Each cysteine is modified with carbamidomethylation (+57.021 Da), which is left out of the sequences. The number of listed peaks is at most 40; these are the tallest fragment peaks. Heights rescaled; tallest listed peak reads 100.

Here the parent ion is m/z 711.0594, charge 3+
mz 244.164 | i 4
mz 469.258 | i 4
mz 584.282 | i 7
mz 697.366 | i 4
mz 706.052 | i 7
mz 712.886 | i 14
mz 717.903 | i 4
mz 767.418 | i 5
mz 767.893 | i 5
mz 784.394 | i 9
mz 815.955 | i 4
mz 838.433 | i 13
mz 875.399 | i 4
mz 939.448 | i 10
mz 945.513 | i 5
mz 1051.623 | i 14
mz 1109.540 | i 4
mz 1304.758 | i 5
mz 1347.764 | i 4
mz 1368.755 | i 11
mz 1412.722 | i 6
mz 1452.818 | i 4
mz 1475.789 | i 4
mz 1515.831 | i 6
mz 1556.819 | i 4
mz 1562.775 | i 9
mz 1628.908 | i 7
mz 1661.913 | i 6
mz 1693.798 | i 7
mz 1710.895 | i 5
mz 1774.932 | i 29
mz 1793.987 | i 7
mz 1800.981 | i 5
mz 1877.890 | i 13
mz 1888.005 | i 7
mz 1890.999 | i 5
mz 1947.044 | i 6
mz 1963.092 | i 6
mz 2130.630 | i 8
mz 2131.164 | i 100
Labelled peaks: {"244.164": "y2", "469.258": "b4", "584.282": "b5", "697.366": "b6", "717.903": "y13(2+)", "784.394": "b7", "838.433": "b15(2+)", "1051.623": "y9", "1347.764": "y12", "1562.775": "b14", "1774.932": "b16", "1888.005": "b17", "1947.044": "y17", "2131.164": "p"}
ID: LAFHDISPQAPTHFLVIPK
Confidence: 0.99
PTMs: none | Chemical formula: C102H155N25O25 | Calculated monoisotopic mass: 2130.1626 Da | Intensity explained: 57% | Backbone bonds with an ion: 10 of 18 | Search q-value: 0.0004 | Protein: Adenosine 5'-monophosphoramidase HINT1 (Hint1, P70349) | Location: 39-57 | Species: Mus musculus | Observed mass: 2130.156 Da | Termini: one end was not made by the enzyme | Residues whose order the peaks leave open: L1-A2, F3-H4, P8-A10, P11-F14, P18-K19

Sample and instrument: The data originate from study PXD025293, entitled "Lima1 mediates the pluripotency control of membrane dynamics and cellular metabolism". The biological material was derived from Mus musculus. The enzyme used for digestion was trypsin. What were the spectra measured on? timsTOF Pro. Processing: isotope clusters collapsed and converted to charge 1; other peaks left as measured.